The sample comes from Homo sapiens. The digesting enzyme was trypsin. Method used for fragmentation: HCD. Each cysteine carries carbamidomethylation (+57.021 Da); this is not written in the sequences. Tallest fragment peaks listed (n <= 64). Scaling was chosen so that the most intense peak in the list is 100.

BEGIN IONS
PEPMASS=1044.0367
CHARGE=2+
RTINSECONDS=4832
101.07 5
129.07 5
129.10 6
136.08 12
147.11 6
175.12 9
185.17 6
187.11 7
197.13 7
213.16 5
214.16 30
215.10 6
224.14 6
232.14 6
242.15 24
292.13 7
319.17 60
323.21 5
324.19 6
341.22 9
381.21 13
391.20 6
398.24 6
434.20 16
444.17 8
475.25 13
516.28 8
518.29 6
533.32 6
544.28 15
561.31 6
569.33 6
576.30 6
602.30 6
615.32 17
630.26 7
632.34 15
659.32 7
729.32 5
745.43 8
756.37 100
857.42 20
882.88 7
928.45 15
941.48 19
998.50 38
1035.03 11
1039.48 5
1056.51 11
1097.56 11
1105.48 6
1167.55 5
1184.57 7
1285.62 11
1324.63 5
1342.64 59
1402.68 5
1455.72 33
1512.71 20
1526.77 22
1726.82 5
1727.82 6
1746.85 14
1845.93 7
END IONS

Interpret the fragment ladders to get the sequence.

Precursor: m/z 1044.0367; charge: 2+; neutral mass: 2086.059 Da.

y series, C-terminal end first, starting from the mass of water plus a proton (19.018):
y1 175.12: +156.10 = R
y2 232.14: +57.02 = G
y3 319.17: +87.03 = S
y4 434.20: +115.03 = a gap consistent with D
y? 659.32: +225.12 = a mass that would fit P + Q
y? 756.37: +97.05 = P
y? 857.42: +101.05 = T
y? 928.45: +71.03 = A
y? 1056.51: +128.06 = Q
y? 1184.57: +128.06 = Q
y? 1285.62: +101.05 = T
y? 1342.64: +57.02 = G
y? 1455.72: +113.08 = L/I
y? 1526.77: +71.05 = A
y? 1746.85: +220.08 = a mass that would fit G + Y
y? 1845.93: +99.08 = V
How far from the last y ion to MH+? 241.14 = a mass that would fit L/I + Q

b ladder, read from the N-terminal end, beginning with a proton (1.007):
b2 242.15: +241.14 = a mass that would fit L/I + Q
b3 341.22: +99.07 = V
b4 398.24: +57.02 = G
b5 561.31: +163.07 = Y
b6 632.34: +71.03 = A
b7 745.43: +113.09 = L/I

Sequence with mass gaps: (241.14 Da)VGYALGTQQATP(225.12 Da)(115.03 Da)SGR. L stands for leucine or isoleucine, which have the same mass.

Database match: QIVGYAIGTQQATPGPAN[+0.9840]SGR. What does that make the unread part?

241.14 Da is QI, whose residues add up to 241.143.
225.12 Da is GPA, whose residues add up to 225.111.
115.03 Da is N[+0.9840], whose residues add up to 115.027.
The whole peptide comes to 2086.044 Da, against 2086.059 measured.

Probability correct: 99%
Peak annotations: {"101.07": "a1", "136.08": "imm(Y)", "175.12": "y1", "185.17": "IV-CO internal", "213.16": "IV internal", "214.16": "a2", "224.14": "b2-H2O", "232.14": "y2", "242.15": "b2", "292.13": "GYA internal", "319.17": "y3", "323.21": "b3-H2O", "324.19": "b3-NH3", "341.22": "b3", "381.21": "b4-NH3", "391.20": "VGYA internal", "398.24": "b4", "434.20": "y4", "533.32": "a5", "544.28": "b5-NH3", "561.31": "b5", "615.32": "b6-NH3", "632.34": "b6", "659.32": "y7", "745.43": "b7", "756.37": "y8", "857.42": "y9", "928.45": "y10", "1035.03": "parent-H2O^2", "1039.48": "y11-NH3", "1056.51": "y11", "1167.55": "y12-NH3", "1184.57": "y12", "1285.62": "y13", "1324.63": "y14-H2O", "1342.64": "y14", "1455.72": "y15", "1526.77": "y16", "1746.85": "y18", "1845.93": "y19"}